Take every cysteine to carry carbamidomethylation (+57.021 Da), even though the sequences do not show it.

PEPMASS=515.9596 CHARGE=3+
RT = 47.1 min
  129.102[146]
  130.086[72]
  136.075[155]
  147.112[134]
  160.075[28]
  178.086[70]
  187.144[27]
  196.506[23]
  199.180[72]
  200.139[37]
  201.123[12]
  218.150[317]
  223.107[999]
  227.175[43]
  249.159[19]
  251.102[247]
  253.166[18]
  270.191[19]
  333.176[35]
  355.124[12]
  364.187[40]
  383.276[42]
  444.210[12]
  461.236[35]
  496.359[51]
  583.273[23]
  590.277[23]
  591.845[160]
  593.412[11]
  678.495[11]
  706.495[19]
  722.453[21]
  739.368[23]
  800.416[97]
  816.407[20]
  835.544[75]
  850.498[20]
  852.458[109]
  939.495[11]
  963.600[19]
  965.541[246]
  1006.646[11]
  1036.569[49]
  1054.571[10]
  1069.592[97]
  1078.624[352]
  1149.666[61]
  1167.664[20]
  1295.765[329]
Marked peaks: 129.102 (y(1)-H2O), 130.086 (y(1)-NH3), 136.075 (immonium Y), 147.112 (y(1)), 199.180 (internal-IL-CO), 200.139 (y(2)-H2O), 201.123 (y(2)-NH3), 218.150 (y(2)), 223.107 (a(2)), 227.175 (internal-IL), 251.102 (b(2)), 270.191 (internal-LR), 333.176 (y(3)), 364.187 (b(3)), 383.276 (internal-LLR), 444.210 (y(4)-NH3), 461.236 (y(4)), 496.359 (internal-ILLR), 583.273 (internal-PIEQD), 590.277 (y(5)), 591.845 (y(10)++), 800.416 (y(7)), 939.495 (y(8)-NH3), 1069.592 (y(9)), 1295.765 (y(11))
Candidate sequences: {"SYILLRPIEQDAK": "high"}
Molecular formula: C70H116N18O21
Monoisotopic mass: 1544.8562 Da
Error: +0.5 ppm
Explained intensity: 72%
Backbone bonds with an ion: 9 of 12
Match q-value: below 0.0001
Protein match: BTB domain transcription factor (SMACR_00291, A0A8S9A470)
Position in protein: 136-148

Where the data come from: The material is from Sordaria macrospora. Sample details: strain: R19027 (wild type); genotype: wild type; genome: PRJNA391581; material: mycelium; time: 7 days; medium: BMM liquid medium; method: trypsin digestion, pH 8. Proteins were cut into peptides with trypsin.